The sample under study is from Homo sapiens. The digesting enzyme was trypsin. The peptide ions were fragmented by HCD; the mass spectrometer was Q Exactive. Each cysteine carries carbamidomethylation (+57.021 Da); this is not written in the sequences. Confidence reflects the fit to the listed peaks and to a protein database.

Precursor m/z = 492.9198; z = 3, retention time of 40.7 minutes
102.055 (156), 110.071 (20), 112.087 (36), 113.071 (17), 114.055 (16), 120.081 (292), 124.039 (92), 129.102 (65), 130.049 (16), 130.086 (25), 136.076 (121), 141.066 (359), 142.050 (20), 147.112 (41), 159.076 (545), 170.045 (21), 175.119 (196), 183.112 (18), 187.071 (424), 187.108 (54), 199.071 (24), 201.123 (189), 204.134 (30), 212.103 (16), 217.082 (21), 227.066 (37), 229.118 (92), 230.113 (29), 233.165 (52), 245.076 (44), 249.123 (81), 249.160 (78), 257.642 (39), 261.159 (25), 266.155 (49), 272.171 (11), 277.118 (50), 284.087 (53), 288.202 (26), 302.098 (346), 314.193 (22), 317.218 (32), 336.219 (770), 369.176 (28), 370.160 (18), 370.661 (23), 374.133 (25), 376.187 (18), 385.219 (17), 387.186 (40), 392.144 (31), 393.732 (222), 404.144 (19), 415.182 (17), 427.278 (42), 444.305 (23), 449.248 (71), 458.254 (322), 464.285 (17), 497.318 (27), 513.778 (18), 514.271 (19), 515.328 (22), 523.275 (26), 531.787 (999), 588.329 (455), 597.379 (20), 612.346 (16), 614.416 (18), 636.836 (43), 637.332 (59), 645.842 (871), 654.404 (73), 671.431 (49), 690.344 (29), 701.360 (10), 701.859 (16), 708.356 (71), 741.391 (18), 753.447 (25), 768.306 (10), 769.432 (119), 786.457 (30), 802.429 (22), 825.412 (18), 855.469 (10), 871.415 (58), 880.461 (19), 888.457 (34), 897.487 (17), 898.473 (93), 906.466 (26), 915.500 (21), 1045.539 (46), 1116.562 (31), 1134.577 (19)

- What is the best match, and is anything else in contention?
  GEDLFEDGGIIRR 99%

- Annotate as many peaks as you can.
  175.12: y1+
444.31: y3+
671.43: y6+
336.22: y6++
786.46: y7+
393.73: y7++
915.50: y8+
458.25: y8++
531.79: y9++
588.33: y10++
645.84: y11++
187.07: b2+
302.10: b3+
415.18: b4+
314.19: y2-NH3+
427.28: y3-NH3+
597.38: y5-NH3+
654.40: y6-NH3+
769.43: y7-NH3+
385.22: y7-NH3++
897.49: y8-H2O+
898.47: y8-NH3+
449.25: y8-H2O++
1045.54: y9-NH3+
523.28: y9-NH3++
636.84: y11-H2O++
637.33: y11-NH3++
701.36: y12-H2O++
284.09: b3-H2O+
159.08: a2+
387.19: a4+
201.12: int. DL-CO
217.08: int. ED-CO
227.07: int. ED-H2O
229.12: int. DL
233.17: int. LF-CO
245.08: int. ED
249.12: int. FE-CO
261.16: int. LF
277.12: int. FE
374.13: int. FED-H2O
376.19: int. DLF
392.14: int. FED
102.06: imm E
112.09: imm R-NH3
120.08: imm F
701.86: y12-H2O++ isotope

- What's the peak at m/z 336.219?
  Peak at m/z 336.219, assigned y6++: the last 6 residues (GGIIRR), charge 2+.

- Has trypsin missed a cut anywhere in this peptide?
  Yes, 1; the enzyme did not cut after R12.

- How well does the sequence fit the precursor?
  The computed m/z is 492.9196; the error is therefore +0.5 ppm.

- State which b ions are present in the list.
  b2, b3 and b4.